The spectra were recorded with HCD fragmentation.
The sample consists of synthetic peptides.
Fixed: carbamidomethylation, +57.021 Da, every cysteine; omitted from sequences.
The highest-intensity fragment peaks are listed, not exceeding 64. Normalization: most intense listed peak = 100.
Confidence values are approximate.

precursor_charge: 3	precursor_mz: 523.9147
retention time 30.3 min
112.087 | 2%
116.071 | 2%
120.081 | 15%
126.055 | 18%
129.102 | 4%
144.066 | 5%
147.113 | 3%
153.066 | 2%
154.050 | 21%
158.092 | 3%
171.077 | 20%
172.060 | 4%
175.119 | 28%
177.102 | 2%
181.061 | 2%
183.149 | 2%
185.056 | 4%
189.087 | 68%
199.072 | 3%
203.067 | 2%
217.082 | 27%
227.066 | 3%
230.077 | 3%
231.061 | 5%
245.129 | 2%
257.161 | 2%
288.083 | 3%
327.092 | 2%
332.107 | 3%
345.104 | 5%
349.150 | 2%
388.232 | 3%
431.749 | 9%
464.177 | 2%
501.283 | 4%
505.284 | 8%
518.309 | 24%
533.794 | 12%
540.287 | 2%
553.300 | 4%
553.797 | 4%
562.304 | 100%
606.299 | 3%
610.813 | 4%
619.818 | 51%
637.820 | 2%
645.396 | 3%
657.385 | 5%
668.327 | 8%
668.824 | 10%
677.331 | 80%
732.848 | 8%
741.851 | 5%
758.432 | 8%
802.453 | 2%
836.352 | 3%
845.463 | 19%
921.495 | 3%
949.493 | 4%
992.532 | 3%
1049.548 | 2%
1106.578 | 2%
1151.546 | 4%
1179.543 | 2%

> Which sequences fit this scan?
{"SEDDGGFSTRPFVR": "99%"}

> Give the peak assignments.
112.087 [Imm-R-NH3] | 120.081 [Imm-F] | 158.092 [y1-NH3] | 175.119 [y1] | 189.087 [a2] | 199.072 [b2-H2O] | 203.067 [internal DD-CO] | 217.082 [b2] | 230.077 [internal DGG] | 231.061 [internal DD] | 245.129 [internal PF] | 257.161 [y2-NH3] | 288.083 [internal DDG] | 332.107 [b3] | 345.104 [internal DDGG] | 349.150 [internal GGFS] | 388.232 [y6(2+)] | 431.749 [y7(2+)] | 501.283 [y4-NH3] | 505.284 [y8(2+)] | 518.309 [y4] | 533.794 [y9(2+)] | 553.300 [y10-H2O(2+)] | 553.797 [y10-NH3(2+)] | 562.304 [y10(2+)] | 610.813 [y11-H2O(2+)] | 619.818 [y11(2+)] | 657.385 [y5-NH3] | 668.327 [y12-H2O(2+)] | 668.824 [y12-NH3(2+)] | 677.331 [y12(2+)] | 732.848 [y13-H2O(2+)] | 741.851 [y13(2+)] | 758.432 [y6-NH3] | 845.463 [y7-NH3] | 992.532 [y8-NH3] | 1049.548 [y9-NH3] | 1106.578 [y10-NH3]

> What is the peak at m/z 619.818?
You are looking at y11(2+) at m/z 619.818, which corresponds to the last 11 residues (DGGFSTRPFVR), charge 2+.